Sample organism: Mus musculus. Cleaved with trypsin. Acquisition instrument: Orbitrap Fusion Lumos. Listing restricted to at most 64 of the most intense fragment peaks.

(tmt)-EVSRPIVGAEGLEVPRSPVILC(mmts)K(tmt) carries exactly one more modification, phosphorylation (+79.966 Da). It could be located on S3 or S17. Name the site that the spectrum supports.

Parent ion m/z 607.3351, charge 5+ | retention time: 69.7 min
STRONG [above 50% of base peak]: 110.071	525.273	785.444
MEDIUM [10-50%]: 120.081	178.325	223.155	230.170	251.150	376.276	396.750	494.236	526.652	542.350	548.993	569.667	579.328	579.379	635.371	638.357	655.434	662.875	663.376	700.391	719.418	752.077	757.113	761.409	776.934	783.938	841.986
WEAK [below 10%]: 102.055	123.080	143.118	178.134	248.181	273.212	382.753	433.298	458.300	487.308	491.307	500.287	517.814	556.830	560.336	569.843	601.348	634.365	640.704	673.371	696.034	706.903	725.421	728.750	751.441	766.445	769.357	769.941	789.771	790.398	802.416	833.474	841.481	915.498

Supporting ion data: b11++ at 662.875, b12++ at 719.418 and b13++ at 783.938. Fit: S17, not S3. Site assignment: S17 ((tmt)-EVSRPIVGAEGLEVPRS(ph)PVILC(mmts)K(tmt)).

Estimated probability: 99%
Assigned peaks: E immonium 102.055, cleaved tag 230.170, y1 376.276, y2 525.273, b9++ 569.843, b10++ 634.365, y9-H3PO4++ 635.371, y3 638.357, b11++ 662.875, b11++ isotope 663.376, b17+++ 696.034, b12++ 719.418, y4 751.441, b19+++ 761.409, b13++ 783.938, b14++ 833.474